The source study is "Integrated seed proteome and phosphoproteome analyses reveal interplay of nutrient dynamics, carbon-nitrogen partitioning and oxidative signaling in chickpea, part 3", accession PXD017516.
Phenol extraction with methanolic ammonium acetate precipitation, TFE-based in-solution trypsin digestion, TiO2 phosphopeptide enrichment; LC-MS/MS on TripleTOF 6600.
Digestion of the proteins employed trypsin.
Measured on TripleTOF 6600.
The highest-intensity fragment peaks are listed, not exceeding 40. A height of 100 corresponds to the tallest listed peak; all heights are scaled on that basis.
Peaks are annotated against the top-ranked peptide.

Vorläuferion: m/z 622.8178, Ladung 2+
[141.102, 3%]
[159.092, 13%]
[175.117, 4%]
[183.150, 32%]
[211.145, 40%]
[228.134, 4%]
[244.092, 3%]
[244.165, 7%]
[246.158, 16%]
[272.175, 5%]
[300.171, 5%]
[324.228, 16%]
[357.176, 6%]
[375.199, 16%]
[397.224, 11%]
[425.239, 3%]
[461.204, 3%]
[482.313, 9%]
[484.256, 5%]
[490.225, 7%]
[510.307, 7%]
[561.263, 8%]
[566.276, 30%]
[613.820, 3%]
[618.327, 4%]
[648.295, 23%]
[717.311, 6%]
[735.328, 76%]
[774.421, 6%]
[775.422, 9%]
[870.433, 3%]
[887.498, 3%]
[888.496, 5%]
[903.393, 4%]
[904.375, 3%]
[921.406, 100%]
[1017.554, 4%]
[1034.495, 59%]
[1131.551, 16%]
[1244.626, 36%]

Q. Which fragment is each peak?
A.
immonium W	159.092
y1	175.117
a2	183.150
b2	211.145
y2	246.158
internal-LW-CO	272.175
internal-LW	300.171
b3	324.228
y3	375.199
internal-PLW	397.224
y8++	461.204
a4	482.313
internal-PLWS	484.256
y4	490.225
b4	510.307
y5	561.263
y10++	566.276
p-H2O++	613.820
y6	648.295
y7-H2O	717.311
y7	735.328
b8	870.433
y8-H2O	903.393
y8-NH3	904.375
y8	921.406
y9	1034.495
y10	1131.551
p	1244.626

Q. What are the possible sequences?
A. LPLWSSADEAR, near certain, 99%

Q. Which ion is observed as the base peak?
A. The ion y8 gives the peak at m/z 921.406; it corresponds to the last 8 residues (WSSADEAR), charge 1+.

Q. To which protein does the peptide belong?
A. fructokinase (LOC101507630, A0A1S2XEB0), residues 179 to 189.

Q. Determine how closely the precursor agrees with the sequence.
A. The expected m/z is 622.8171, making the error +1.1 ppm.

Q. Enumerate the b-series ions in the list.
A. b2, b3, b4 and b8.